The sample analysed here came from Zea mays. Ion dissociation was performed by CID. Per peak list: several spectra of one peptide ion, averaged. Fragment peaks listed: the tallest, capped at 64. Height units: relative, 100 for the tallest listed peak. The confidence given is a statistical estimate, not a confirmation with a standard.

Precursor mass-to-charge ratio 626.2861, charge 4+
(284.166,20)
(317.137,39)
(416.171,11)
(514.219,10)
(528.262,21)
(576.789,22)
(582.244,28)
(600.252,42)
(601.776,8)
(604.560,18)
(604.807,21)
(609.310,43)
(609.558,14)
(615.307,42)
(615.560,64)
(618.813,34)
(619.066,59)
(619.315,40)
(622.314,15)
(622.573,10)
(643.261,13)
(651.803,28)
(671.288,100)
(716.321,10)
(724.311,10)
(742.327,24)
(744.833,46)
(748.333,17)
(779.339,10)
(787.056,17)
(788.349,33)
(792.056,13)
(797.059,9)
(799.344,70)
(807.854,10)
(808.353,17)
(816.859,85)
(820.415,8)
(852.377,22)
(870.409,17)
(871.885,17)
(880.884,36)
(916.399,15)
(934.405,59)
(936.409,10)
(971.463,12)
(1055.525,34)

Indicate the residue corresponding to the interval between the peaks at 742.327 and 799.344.
Gap of 57.017 observed, consistent with residue mass 57.021 for glycine (G).

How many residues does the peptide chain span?
25 residues long.

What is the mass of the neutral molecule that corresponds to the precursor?
Subtract 1.00728 from the m/z and multiply the result by 4: 2501.115 Da.

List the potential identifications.
DKGDPSAAGAGSGETTETVKEDDHK (99%)

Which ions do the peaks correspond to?
b7 671.288
b9 799.344
y13^2 744.833
b6 600.252
y17^2 880.884
y14^2 788.349
b6-H2O 582.244
y11^2 651.803
b8 742.327
y16^2 852.377
y2 284.166
y17-H2O^2 871.885
y18^2 916.399
y5 643.261
y8 971.463
b4 416.171
b8-H2O 724.311
y4 514.219
y14-H2O^2 779.339
y12^2 716.321

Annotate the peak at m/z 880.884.
You are looking at y17^2 at m/z 880.884, which corresponds to the last 17 residues (GAGSGETTETVKEDDHK), charge 2+.